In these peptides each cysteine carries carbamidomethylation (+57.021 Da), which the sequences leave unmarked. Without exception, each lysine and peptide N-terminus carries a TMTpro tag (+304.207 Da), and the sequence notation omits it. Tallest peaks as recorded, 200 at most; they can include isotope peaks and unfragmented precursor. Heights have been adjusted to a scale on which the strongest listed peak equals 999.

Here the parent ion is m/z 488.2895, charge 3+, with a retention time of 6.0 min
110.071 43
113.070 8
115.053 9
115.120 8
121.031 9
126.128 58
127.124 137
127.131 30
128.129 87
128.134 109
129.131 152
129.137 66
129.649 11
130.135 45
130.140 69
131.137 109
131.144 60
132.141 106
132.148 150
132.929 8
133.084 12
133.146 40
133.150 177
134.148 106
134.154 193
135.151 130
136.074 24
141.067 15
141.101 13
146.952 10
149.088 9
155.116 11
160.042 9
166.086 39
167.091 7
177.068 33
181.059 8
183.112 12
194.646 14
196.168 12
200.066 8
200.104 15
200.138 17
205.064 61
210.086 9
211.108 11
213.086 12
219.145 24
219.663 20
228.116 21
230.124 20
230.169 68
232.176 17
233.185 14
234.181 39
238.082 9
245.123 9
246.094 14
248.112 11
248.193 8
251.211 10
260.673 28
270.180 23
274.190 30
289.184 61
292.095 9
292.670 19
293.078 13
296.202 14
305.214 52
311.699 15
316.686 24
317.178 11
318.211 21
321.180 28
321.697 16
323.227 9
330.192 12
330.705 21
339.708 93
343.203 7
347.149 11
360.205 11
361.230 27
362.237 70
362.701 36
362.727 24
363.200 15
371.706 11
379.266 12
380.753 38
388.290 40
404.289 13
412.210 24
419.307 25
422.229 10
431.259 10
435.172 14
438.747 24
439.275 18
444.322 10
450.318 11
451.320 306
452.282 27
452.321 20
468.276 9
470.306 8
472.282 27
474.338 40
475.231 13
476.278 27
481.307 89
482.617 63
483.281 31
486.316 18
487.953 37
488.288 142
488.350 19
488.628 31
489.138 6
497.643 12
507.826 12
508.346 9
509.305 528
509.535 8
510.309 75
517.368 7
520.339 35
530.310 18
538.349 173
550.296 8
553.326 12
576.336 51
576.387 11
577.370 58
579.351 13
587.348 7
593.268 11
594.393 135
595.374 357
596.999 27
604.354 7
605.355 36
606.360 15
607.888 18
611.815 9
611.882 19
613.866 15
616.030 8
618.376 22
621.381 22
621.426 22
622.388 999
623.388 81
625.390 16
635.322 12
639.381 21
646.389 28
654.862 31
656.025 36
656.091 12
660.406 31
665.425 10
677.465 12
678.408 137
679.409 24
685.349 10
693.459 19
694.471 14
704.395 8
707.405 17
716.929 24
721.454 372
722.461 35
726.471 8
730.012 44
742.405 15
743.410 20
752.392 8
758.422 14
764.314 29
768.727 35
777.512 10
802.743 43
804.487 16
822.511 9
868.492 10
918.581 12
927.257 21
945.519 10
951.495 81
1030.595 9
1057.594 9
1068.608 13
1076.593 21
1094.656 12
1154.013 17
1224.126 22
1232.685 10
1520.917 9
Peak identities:
126.128,tag reporter
127.124,tag reporter
127.131,tag reporter
128.129,tag reporter
128.134,tag reporter
129.131,tag reporter
129.137,tag reporter
130.135,tag reporter
130.140,tag reporter
131.137,tag reporter
131.144,tag reporter
132.141,tag reporter
132.148,tag reporter
133.146,tag reporter
133.150,tag reporter
134.148,tag reporter
134.154,tag reporter
135.151,tag reporter
177.068,internal M(+15.99)G-28
205.064,internal M(+15.99)G
260.673,y2-18^2
289.184,y3-18^2
292.095,internal M(+15.99)GS
305.214,tag ion
339.708,y4-64^2
362.237,b1
362.701,y4-18^2
363.200,y4-18^2 iso1
371.706,y4^2
451.320,y1
452.321,y1 iso1
481.307,a2
482.617,p-17^3
488.288,p^3
509.305,b2
510.309,b2 iso1
520.339,y2-18
538.349,y2
577.370,y3-18
594.393,a3
595.374,y3
622.388,b3
623.388,b3 iso1
678.408,y4-64
679.409,y4-64 iso1
693.459,a4
721.454,b4
722.461,b4 iso1
742.405,y4
868.492,b5
Hits:
1) GFLVM(+15.99)GSK [99%]
Modifications: oxidation on M5
Monoisotopic mass: 1461.8511 Da
Mass error: -3.0 ppm
Bond coverage: 7 of 7
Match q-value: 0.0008
Protein: Band 4.1-like protein 1 (EPB41L1, Q9H4G0)
Stretches of unproven order: none

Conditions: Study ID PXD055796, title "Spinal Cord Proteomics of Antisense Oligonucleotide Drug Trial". Sampled organism(s): Homo sapiens. Sample details: run type: fraction series; material: spinal cord tissue; extract: high-pH reversed-phase peptide fraction; fraction: 28. Protein digestion was performed with trypsin. The mass spectrometer used was Orbitrap Astral, with HCD as the fragmentation method.